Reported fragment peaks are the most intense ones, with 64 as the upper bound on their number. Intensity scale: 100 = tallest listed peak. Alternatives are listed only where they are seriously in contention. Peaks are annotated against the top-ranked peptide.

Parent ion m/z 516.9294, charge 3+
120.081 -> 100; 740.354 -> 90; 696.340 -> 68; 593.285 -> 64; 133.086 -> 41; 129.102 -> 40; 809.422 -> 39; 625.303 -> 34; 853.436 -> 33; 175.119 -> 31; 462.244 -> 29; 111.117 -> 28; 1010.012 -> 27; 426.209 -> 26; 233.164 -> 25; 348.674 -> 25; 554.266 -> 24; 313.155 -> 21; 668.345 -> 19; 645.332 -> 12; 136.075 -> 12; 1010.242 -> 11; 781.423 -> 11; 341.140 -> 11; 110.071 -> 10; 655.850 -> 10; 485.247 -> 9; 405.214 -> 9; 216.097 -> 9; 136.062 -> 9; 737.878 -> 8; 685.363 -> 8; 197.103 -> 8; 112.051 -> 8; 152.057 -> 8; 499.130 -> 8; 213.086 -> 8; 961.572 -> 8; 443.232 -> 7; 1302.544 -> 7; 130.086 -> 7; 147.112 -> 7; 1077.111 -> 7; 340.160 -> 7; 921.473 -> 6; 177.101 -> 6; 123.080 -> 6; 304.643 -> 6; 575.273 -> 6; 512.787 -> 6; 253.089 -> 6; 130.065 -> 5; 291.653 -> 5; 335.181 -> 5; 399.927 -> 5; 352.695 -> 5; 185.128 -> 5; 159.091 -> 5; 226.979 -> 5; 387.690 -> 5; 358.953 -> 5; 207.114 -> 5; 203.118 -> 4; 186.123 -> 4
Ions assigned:
- 175.119: y1 +R
- 462.244: y3 +TW
- 593.285: y4 +M
- 740.354: y5 +F
- 853.436: y6 +L
- 426.209: b4
- 554.266: b5 +Q
- 625.303: b6 +A
- 313.155: b6^2+
- 696.340: b7 +A
- 348.674: b7^2+
- 809.422: b8 +L
- 405.214: b8^2+
- 575.273: y4-H2O
- 197.103: b2-NH3
- 304.643: b6-NH3^2+
- 340.160: b7-NH3^2+
- 668.345: a7
- 781.423: a8
- 185.128: int AL
- 213.086: int PD
- 120.081: imm(F)
- 159.091: imm(W)
Best match: GRPDQAALFMTWR (confidence 99%)
PTMs: none
Theoretical neutral mass: 1547.7667 Da
Error: -0.2 ppm
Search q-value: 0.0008
Precursor neutral mass: 1547.766 Da
Order not fixed by the main ion series: G1-D4, T11-W12

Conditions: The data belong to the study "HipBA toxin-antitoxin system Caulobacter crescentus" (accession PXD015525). The sample material stems from Caulobacter vibrioides NA1000. Sample conditions: strain: NA1000; material: cells; genotype: wild type; time: exponential phase; medium: PYE; extract: SCX fraction, IMAC phosphopeptide enrichment. Peptides were produced with trypsin as the protease. For these measurements the instrument was Q Exactive and fragmentation was done by HCD.